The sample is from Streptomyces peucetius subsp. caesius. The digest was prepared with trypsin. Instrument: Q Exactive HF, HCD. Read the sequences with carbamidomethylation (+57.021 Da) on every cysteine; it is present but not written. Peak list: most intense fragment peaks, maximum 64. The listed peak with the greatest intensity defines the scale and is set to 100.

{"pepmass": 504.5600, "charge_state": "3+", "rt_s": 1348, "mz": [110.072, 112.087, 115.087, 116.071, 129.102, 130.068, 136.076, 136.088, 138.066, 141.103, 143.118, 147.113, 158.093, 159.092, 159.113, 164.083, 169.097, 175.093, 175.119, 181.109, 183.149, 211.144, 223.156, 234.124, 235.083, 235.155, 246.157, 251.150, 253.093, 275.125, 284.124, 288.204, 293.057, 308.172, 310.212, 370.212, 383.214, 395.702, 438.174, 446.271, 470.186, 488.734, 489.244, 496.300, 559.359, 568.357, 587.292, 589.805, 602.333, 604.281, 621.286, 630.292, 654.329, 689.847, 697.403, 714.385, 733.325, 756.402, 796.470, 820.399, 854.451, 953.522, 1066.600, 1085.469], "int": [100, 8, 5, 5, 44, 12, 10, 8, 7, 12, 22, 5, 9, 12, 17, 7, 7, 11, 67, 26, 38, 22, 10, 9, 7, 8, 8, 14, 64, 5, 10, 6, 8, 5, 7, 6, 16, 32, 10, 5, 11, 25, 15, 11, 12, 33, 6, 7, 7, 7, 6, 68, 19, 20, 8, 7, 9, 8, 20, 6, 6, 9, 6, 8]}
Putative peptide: HDPADADWTGRDR, probability 90%
Mods: none; Neutral mass: 1510.658 Da
Annotated peaks:
  175.119 y1
  395.702 y6^2
  488.734 y8^2
  630.292 y11^2
  253.093 b2
  158.093 y1-NH3
  587.292 y5-NH3
  621.286 y11-H2O^2
  235.083 b2-H2O
  284.124 internal DPA
  470.186 internal PADAD
  110.072 immonium H
  112.087 immonium R-NH3
  159.092 immonium W